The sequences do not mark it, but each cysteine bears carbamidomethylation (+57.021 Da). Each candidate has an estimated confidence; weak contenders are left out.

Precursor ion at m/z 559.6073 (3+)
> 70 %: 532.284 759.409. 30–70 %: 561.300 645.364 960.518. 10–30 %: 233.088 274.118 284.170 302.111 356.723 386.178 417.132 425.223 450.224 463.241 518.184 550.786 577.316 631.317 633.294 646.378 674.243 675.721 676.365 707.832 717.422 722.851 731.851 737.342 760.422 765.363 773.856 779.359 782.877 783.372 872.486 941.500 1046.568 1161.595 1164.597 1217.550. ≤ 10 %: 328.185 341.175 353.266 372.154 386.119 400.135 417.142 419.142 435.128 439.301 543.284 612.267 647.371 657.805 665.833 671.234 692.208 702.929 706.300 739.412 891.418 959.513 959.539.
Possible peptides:
#1 ITDWDSSINLTFHK: 0.99
PTMs: none
Molecular formula: C76H113N19O24
Calculated mass: 1675.8206 Da
Precursor error: -12.2 ppm
Bonds covered: 9 of 13
Taxon: Homo sapiens
Order not shown by the fragments: I1-T2, D3-W4, T11-F12, H13-K14
Ion assignments: 284.170 (y2) | 386.178 (internal TFH) | 518.184 (internal TDWD) | 532.284 (y4) | 645.364 (y5) | 665.833 (y11-NH3^2) | 722.851 (y12-H2O^2) | 731.851 (y12^2) | 759.409 (y6) | 773.856 (y13-NH3^2) | 872.486 (y7) | 941.500 (y8-H2O) | 959.539 (y8) | 1046.568 (y9) | 1161.595 (y10)

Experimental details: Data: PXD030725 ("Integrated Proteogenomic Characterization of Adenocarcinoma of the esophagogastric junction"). The specimen is from Homo sapiens. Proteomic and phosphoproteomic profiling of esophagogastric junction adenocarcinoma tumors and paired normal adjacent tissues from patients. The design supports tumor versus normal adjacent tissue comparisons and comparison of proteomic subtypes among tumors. Sample conditions: material: esophagogastric junction tissue. Peptides were produced with trypsin as the protease. The data come from autoflex.